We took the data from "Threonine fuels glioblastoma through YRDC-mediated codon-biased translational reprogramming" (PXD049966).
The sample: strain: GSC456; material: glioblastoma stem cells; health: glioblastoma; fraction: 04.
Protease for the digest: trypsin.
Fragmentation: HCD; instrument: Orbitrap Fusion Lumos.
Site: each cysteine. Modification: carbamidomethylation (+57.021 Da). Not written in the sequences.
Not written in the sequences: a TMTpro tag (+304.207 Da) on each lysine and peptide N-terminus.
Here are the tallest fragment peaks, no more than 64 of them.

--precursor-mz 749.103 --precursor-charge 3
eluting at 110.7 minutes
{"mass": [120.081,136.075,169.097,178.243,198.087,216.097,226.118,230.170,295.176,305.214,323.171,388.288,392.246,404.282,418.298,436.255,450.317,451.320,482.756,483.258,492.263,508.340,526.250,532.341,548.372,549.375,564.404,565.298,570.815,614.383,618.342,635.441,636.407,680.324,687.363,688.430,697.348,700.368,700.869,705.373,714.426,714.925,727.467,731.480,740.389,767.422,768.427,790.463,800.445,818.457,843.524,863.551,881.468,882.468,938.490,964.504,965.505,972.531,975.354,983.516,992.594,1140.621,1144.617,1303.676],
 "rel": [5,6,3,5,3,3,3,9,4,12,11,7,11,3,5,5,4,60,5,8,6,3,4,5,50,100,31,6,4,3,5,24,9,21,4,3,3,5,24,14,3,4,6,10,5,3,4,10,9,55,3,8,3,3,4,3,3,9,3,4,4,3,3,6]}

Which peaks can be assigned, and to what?
y1 +K 451.320
y2 +I 564.404
y3 +A 635.441
y5 +DI 863.551
y6 +E 992.594
y11^2 714.426
b1 +S 392.246
b3 +PE 618.342
b4 +S 705.373
b5 +L 818.457
b7 +PG 972.531
b9 +PA 1140.621
b4-H2O 687.363
b5-H2O 800.445
a5 790.463
int. GPA 226.118
int. PGPA 323.171
int. PGPAL 436.255
int. PALED 526.250
int. PGPALE 565.298
intact tag 305.214
y11^2 13C 714.925

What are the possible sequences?
SPESLPGPALEDIAIK
Chance of being right: 0.99

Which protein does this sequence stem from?
Microtubule-associated protein 1A (MAP1A, P78559), residues 1326 to 1341.